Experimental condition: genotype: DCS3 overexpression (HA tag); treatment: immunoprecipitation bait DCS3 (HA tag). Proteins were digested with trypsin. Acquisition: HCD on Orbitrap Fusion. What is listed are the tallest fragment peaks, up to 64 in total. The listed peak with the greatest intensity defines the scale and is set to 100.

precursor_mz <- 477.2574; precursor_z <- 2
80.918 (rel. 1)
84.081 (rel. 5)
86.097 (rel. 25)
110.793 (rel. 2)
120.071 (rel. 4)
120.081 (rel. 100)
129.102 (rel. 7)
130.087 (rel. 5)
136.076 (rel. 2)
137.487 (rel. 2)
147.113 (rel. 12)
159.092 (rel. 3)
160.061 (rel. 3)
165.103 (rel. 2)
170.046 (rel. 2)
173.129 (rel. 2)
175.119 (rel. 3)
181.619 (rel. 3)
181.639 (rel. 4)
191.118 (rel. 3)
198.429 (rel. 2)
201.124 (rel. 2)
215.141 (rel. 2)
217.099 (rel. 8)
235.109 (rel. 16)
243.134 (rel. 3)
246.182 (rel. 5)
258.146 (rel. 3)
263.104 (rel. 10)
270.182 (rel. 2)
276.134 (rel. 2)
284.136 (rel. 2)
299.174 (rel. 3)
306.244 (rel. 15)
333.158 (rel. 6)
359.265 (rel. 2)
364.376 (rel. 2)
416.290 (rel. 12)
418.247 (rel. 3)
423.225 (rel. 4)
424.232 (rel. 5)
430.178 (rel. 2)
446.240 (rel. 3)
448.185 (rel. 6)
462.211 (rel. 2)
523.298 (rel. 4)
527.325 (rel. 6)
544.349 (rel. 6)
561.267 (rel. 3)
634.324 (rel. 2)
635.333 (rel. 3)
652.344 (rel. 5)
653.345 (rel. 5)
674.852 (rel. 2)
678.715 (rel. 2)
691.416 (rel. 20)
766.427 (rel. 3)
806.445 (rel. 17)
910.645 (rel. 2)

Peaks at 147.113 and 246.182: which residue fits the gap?
gap=99.069; residue=valine (V); residue mass=99.068

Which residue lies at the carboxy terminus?
Lysine, written K.

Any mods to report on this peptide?
Nope.

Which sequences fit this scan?
FDFQGLVK
Conf.: secure

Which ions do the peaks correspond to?
| m/z | ion |
|---|---|
| 120.081 | imm(F) |
| 86.097 | imm(L/I) |
| 691.416 | y6 |
| 806.445 | y7 |
| 235.109 | a2 |
| 416.290 | y4 |
| 147.113 | y1 |
| 263.104 | b2 |
| 129.102 | y1-H2O |
| 448.185 | DFQG internal |
| 544.349 | y5 |
| 333.158 | FQG internal |
| 527.325 | y5-NH3 |
| 246.182 | y2 |
| 130.087 | y1-NH3 |
| 84.081 | imm(K-NH3) |
| 446.240 | FQGL internal |
| 299.174 | QGL internal |
| 276.134 | FQ internal |
| 270.182 | GLV internal |
| 359.265 | y3 |

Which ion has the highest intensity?
The m/z 120.081 peak is imm(F), meaning the immonium ion of phenylalanine.

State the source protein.
Cytochrome P450, family 706, subfamily A, polypeptide 1 (CYP706A1, F4JLY4), residues 283 to 290 (not unique: other genes encoding it, 8).

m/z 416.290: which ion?
m/z 416.290 represents y4, namely the last 4 residues (GLVK), charge 1+.

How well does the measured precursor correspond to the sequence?
The calculated m/z is 477.2582, so the error is -1.6 ppm.